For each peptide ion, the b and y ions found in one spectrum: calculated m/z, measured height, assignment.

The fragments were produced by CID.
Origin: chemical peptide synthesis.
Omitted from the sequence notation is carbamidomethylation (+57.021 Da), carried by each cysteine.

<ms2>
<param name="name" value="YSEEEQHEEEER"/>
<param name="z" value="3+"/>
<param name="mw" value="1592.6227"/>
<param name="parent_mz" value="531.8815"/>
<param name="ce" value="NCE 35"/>
<mz>175.1190 217.1057 251.1026 304.1616 380.1452 414.6778 433.2041 452.1776 478.7070 509.1878 516.6989 543.2283 562.2467 607.7496 638.2304 645.7415 672.2709 691.2893 710.2628 715.7869 828.3483</mz>
<rel_int>2.0 3.0 10.0 6.0 1.0 4.0 2.0 1.0 4.0 3.0 5.0 4.0 3.0 16.0 4.0 4.0 100.0 5.0 2.0 50.0 2.0</rel_int>
<ann>"y1" "y3²⁺" "b2" "y2" "b3" "y6²⁺" "y3" "b7²⁺" "y7²⁺" "b4" "b8²⁺" "y8²⁺" "y4" "y9²⁺" "b5" "b10²⁺" "y10²⁺" "y5" "b11²⁺" "y11²⁺" "y6"</ann>
</ms2>

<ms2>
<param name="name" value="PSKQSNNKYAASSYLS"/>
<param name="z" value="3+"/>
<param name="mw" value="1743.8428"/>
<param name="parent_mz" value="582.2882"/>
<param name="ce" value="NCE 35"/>
<mz>219.1339 442.7329 524.2645 528.2776 559.7831 595.3016 638.8177 682.3337 756.3635 763.8654 820.4073</mz>
<rel_int>2.0 2.0 3.0 1.0 4.0 4.0 4.0 6.0 4.0 100.0 68.0</rel_int>
<ann>"y2" "b8²⁺" "b9²⁺" "b5" "b10²⁺" "b11²⁺" "b12²⁺" "b13²⁺" "b7" "b14²⁺" "b15²⁺"</ann>
</ms2>

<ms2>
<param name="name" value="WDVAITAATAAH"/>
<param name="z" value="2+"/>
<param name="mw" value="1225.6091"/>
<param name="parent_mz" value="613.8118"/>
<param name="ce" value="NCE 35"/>
<mz>298.1510 302.1135 399.1987 401.1819 413.7245 463.2587 470.2358 472.2191 520.7722 541.2729 585.3031 642.3206 686.3508 755.4046 757.3879 826.4418 828.4250 925.5101 929.4727 1000.5098 1040.5371 1071.5470</mz>
<rel_int>4.0 14.0 12.0 10.0 2.0 3.0 13.0 21.0 8.0 19.0 100.0 43.0 7.0 22.0 8.0 23.0 6.0 18.0 3.0 2.0 1.0 2.0</rel_int>
<ann>"y3" "b2" "y4" "b3" "y9²⁺" "y10²⁺" "y5" "b4" "y11²⁺" "y6" "b5" "y7" "b6" "y8" "b7" "y9" "b8" "y10" "b9" "b10" "y11" "b11"</ann>
</ms2>

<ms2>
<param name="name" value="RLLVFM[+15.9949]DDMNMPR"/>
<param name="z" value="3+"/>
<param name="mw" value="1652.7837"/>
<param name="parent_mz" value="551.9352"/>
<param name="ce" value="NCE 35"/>
<mz>175.1190 192.1419 202.1097 241.6761 259.1312 270.1924 272.1717 315.2103 324.6515 382.1649 383.2765 388.7280 403.2122 439.6784 446.2415 482.3449 503.7549 513.1961 517.2551 569.2752 586.7303 626.2966 629.4133 636.2645 648.2956 691.8169 692.8065 740.3433 749.3486 763.3226 776.4487 878.3495 891.4757 1006.5026 1025.3849 1137.5431</mz>
<rel_int>11.3 1.9 1.9 1.9 7.6 3.8 66.0 7.6 5.7 5.7 13.2 69.8 37.7 11.3 20.8 64.2 56.6 43.4 62.3 43.4 28.3 45.3 37.7 15.1 39.6 100.0 24.5 13.2 24.5 22.6 15.1 37.7 13.2 13.2 5.7 1.9</rel_int>
<ann>"y1" "b3²⁺" "y3²⁺" "b4²⁺" "y4²⁺" "b2" "y2" "b5²⁺" "y5²⁺" "y6²⁺" "b3" "b6²⁺" "y3" "y7²⁺" "b7²⁺" "b4" "b8²⁺" "y8²⁺" "y4" "b9²⁺" "y9²⁺" "b10²⁺" "b5" "y10²⁺" "y5" "b11²⁺" "y11²⁺" "b12²⁺" "y12²⁺" "y6" "b6" "y7" "b7" "b8" "y8" "b9"</ann>
</ms2>

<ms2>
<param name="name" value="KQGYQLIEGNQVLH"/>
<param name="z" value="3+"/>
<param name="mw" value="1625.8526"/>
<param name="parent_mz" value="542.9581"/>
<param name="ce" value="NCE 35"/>
<mz>156.0768 269.1608 303.1557 305.6690 334.1797 359.6978 368.2292 398.7010 416.2398 455.2431 477.2456 480.7611 496.2878 509.2718 511.7851 566.2933 575.8144 605.3042 610.3307 630.3226 657.3461 667.3522 679.8568 685.8568 718.3882 736.3988 749.8860 796.3948 831.4723 909.4789 960.5149</mz>
<rel_int>2.0 7.0 3.0 2.0 5.0 22.0 13.0 19.0 81.0 24.0 6.0 50.0 7.0 12.0 4.0 6.0 4.0 13.0 16.0 13.0 1.0 69.0 9.0 1.0 58.0 11.0 3.0 100.0 25.0 9.0 5.0</rel_int>
<ann>"y1" "y2" "b5²⁺" "y5²⁺" "y6²⁺" "b6²⁺" "y3" "y7²⁺" "b7²⁺" "y8²⁺" "b4" "b8²⁺" "y4" "b9²⁺" "y9²⁺" "b10²⁺" "y10²⁺" "b5" "y5" "b11²⁺" "y11²⁺" "y6" "b12²⁺" "y12²⁺" "b6" "b13²⁺" "y13²⁺" "y7" "b7" "y8" "b8"</ann>
</ms2>

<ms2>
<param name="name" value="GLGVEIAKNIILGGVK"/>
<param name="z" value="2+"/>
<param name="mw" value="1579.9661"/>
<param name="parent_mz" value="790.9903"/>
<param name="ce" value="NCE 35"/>
<mz>228.1343 303.2027 327.2027 360.2242 384.7343 407.2633 456.2453 471.3108 473.3082 498.2979 506.8293 554.8398 563.3713 569.3293 586.3923 611.3819 627.8926 639.8926 640.3665 668.4034 677.4268 699.4763 705.9376 717.9376 762.4796 768.4614 813.5193 882.5043 941.6143 995.5884 1012.6514 1108.6725 1125.7354 1221.7566 1254.7780 1278.7780 1335.7994 1434.8679</mz>
<rel_int>2.0 7.0 11.0 56.0 2.0 2.0 14.0 8.0 42.0 5.0 7.0 2.0 4.0 18.0 38.0 2.0 59.0 4.0 13.0 8.0 23.0 55.0 57.0 8.0 87.0 40.0 4.0 26.0 57.0 32.0 100.0 25.0 47.0 56.0 46.0 13.0 8.0 29.0</rel_int>
<ann>"b3" "y3" "b4" "y4" "b8²⁺" "y8²⁺" "b5" "y9²⁺" "y5" "b10²⁺" "y10²⁺" "b11²⁺" "y11²⁺" "b6" "y6" "b12²⁺" "y12²⁺" "b13²⁺" "b7" "b14²⁺" "y13²⁺" "y7" "y14²⁺" "b15²⁺" "y15²⁺" "b8" "y8" "b9" "y9" "b10" "y10" "b11" "y11" "b12" "y12" "b13" "b14" "b15"</ann>
</ms2>

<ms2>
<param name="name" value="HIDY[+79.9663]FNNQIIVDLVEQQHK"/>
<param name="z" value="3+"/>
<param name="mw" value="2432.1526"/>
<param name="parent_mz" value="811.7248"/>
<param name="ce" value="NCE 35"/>
<mz>251.1503 284.1717 305.1071 366.1772 378.6413 384.7036 412.2303 435.6628 441.2456 492.6842 498.7591 540.2889 548.2933 556.7135 604.8353 609.2068 613.2555 661.3774 669.3315 719.3318 725.4066 756.2753 768.3999 776.8452 782.4281 833.3873 839.4496 870.3182 881.4839 882.9214 912.9838 947.4427 984.3611 996.5109 1011.4720 1034.4987 1075.5013 1092.0121 1095.5793 1112.4197 1144.0308 1148.5541 1208.6633 1225.5038 1321.7474 1338.5878 1437.6562 1449.8060 1552.6832 1665.7672</mz>
<rel_int>9.0 5.0 1.0 4.0 2.0 3.0 5.0 2.0 11.0 15.0 9.0 24.0 17.0 52.0 50.0 25.0 85.0 28.0 63.0 25.0 5.0 26.0 67.0 27.0 17.0 12.0 11.0 17.0 21.0 20.0 28.0 7.0 13.0 53.0 6.0 24.0 5.0 100.0 65.0 43.0 6.0 25.0 48.0 32.0 13.0 12.0 5.0 3.0 5.0 2.0</rel_int>
<ann>"b2" "y2" "b4²⁺" "b3" "b5²⁺" "y6²⁺" "y3" "b6²⁺" "y7²⁺" "b7²⁺" "y8²⁺" "y4" "y9²⁺" "b8²⁺" "y10²⁺" "b4" "b9²⁺" "y11²⁺" "y5" "b11²⁺" "y12²⁺" "b5" "y6" "b12²⁺" "y13²⁺" "b13²⁺" "y14²⁺" "b6" "y7" "b14²⁺" "y15²⁺" "b15²⁺" "b7" "y8" "b16²⁺" "y16²⁺" "b17²⁺" "y17²⁺" "y9" "b8" "b18²⁺" "y18²⁺" "y10" "b9" "y11" "b10" "b11" "y12" "b12" "b13"</ann>
</ms2>

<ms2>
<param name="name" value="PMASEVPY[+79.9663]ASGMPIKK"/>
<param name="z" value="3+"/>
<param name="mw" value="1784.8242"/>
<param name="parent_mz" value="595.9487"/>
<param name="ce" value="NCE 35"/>
<mz>229.1005 243.1759 275.2078 300.1376 308.6962 337.2069 380.7229 387.1697 388.2918 416.2415 485.3446 516.2123 537.7563 586.2827 615.2807 616.3851 635.8169 673.4066 700.3382 712.3334 743.8542 760.4386 779.3727 820.3666 831.4757 844.8930 955.3631 1026.4003 1074.5054 1170.4537 1171.5581 1301.4941</mz>
<rel_int>9.0 6.0 2.0 7.0 1.0 1.0 6.0 5.0 2.0 5.0 19.0 12.0 5.0 100.0 21.0 8.0 19.0 7.0 4.0 1.0 19.0 7.0 88.0 1.0 4.0 20.0 2.0 4.0 3.0 3.0 15.0 2.0</rel_int>
<ann>"b2" "y4²⁺" "y2" "b3" "y5²⁺" "y6²⁺" "y7²⁺" "b4" "y3" "y8²⁺" "y4" "b5" "y9²⁺" "y10²⁺" "b6" "y5" "y11²⁺" "y6" "y12²⁺" "b7" "y13²⁺" "y7" "y14²⁺" "b15²⁺" "y8" "y15²⁺" "b8" "b9" "y9" "b11" "y10" "b12"</ann>
</ms2>

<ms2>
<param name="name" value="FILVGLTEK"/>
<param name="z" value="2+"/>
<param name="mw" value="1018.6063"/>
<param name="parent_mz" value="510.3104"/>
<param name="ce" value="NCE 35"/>
<mz>261.1598 323.6921 374.2438 377.2031 380.2342 473.3122 490.2871 530.3337 547.3086 643.4178 646.3770 759.4611 872.5452 873.5081</mz>
<rel_int>31.0 2.0 15.0 3.0 3.0 18.0 3.0 2.0 35.0 3.0 24.0 100.0 2.0 2.0</rel_int>
<ann>"b2" "y6²⁺" "b3" "y3" "y7²⁺" "b4" "y4" "b5" "y5" "b6" "y6" "y7" "y8" "b8"</ann>
</ms2>

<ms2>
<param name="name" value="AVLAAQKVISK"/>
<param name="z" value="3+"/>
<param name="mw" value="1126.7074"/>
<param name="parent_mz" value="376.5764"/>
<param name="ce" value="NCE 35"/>
<mz>171.1128 284.1969 387.2476 422.7662 479.3082 528.8424</mz>
<rel_int>17.0 2.0 2.0 18.0 100.0 6.0</rel_int>
<ann>"b2" "b3" "y7²⁺" "y8²⁺" "y9²⁺" "y10²⁺"</ann>
</ms2>

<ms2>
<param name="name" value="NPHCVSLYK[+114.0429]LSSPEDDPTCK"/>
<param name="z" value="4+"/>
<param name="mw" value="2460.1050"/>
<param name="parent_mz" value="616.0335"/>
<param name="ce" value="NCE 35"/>
<mz>212.1030 253.1256 304.6341 307.1435 310.6391 348.1501 349.1619 368.1525 404.6922 408.1911 432.6738 442.8923 471.9030 481.2002 486.2238 497.5646 500.9136 505.2439 509.1925 524.7162 533.2646 551.9190 568.2322 576.2787 589.6137 607.2928 608.2609 620.2708 624.7743 651.6472 652.9634 663.8348 685.3143 695.2930 704.9907 707.3508 718.9969 735.2978 745.8432 750.8668 772.3404 783.0280 799.3932 808.3770 827.3749 863.9145 864.3404 883.9169 921.4280 927.4329 961.3931 971.4404 978.9415 1048.4252</mz>
<rel_int>2.0 8.0 2.0 2.0 5.0 11.0 2.0 4.0 22.0 4.0 2.0 5.0 19.0 100.0 29.0 3.0 6.0 37.0 3.0 38.0 7.0 28.0 23.0 9.0 14.0 91.0 7.0 2.0 15.0 11.0 5.0 40.0 5.0 12.0 3.0 52.0 5.0 26.0 48.0 42.0 5.0 3.0 4.0 20.0 55.0 5.0 14.0 25.0 6.0 6.0 8.0 20.0 7.0 2.0</rel_int>
<ann>"b2" "y4²⁺" "b5²⁺" "y2" "y5²⁺" "b6²⁺" "b3" "y6²⁺" "b7²⁺" "y3" "y7²⁺" "b10³⁺" "b11³⁺" "y8²⁺" "b8²⁺" "y12³⁺" "b12³⁺" "y4" "b4" "y9²⁺" "b13³⁺" "y13³⁺" "y10²⁺" "b14³⁺" "y14³⁺" "b9²⁺" "b5" "y5" "y11²⁺" "y16³⁺" "b16³⁺" "b10²⁺" "b17³⁺" "b6" "y17³⁺" "b11²⁺" "b18³⁺" "y6" "y12²⁺" "b12²⁺" "b19³⁺" "y19³⁺" "b13²⁺" "b7" "y13²⁺" "b14²⁺" "y7" "y14²⁺" "b15²⁺" "y15²⁺" "y8" "b8" "b16²⁺" "y9"</ann>
</ms2>